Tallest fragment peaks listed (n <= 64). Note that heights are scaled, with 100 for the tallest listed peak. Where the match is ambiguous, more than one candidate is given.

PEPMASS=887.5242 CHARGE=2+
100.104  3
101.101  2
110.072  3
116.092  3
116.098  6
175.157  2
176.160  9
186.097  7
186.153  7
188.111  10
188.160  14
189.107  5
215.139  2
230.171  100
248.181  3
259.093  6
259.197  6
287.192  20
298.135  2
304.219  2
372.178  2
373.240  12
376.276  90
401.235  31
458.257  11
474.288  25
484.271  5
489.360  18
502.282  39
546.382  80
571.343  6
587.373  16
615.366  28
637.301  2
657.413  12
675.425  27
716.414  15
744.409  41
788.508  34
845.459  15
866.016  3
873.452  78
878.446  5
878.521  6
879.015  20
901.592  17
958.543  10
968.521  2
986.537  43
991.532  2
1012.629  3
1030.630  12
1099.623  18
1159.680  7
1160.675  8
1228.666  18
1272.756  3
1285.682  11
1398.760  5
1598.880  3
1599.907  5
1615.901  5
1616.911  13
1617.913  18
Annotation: whole tag at 230.171 | y1 at 376.276 | y3 at 546.382 | b6 at 873.452 | b7 at 986.537 | b5 at 744.409 | b3 at 502.282 | y5 at 788.508 | b2 at 401.235 | b4 at 615.366 | y4 at 675.425 | a3 at 474.288 | precursor-NH3++ at 879.015 | b1 at 287.192 | y2 at 489.360 | b8 at 1099.623 | b9 at 1228.666 | y6 at 901.592 | a4 at 587.373 | a6 at 845.459 | a5 at 716.414 | y4-H2O at 657.413 | y7 at 1030.630 | a2 at 373.240 | b10 at 1285.682 | a7 at 958.543 | y8 isotope at 1160.675 | y8 at 1159.680 | precursor-H2O++ at 878.521 | a1 at 259.197 | y8-H2O++ at 571.343 | internal EE at 259.093 | b11 at 1398.760 | b3-H2O at 484.271 | y9 at 1272.756 | y7-H2O at 1012.629 | internal LEE at 372.178 | b7-H2O at 968.521 | internal TL at 215.139
Best candidate: (+229.16)-GNTLEEILEGLK(+229.16) (prob. 99%)
Calculated monoisotopic mass: 1773.0290 Da
Precursor error: +2.8 ppm
Matched intensity: 86%
Bond coverage: 11 of 11
Stretches of unproven order: none

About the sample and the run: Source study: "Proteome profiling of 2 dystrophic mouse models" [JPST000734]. The sample is from Mus musculus. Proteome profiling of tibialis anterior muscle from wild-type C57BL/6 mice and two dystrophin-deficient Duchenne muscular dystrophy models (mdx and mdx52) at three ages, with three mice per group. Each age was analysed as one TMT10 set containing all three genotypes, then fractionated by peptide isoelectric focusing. Sample details: strain: C57BL/6 background; material: tibialis anterior muscle; health: mixed: healthy and Duchenne muscular dystrophy models; time: 16 weeks of age; multiplexed genotypes: wild type, mdx, mdx52 (3 mice each); fraction: IEF fraction 36. Protease for the digest: trypsin. MS2 spectra: HCD, acquired on Q Exactive.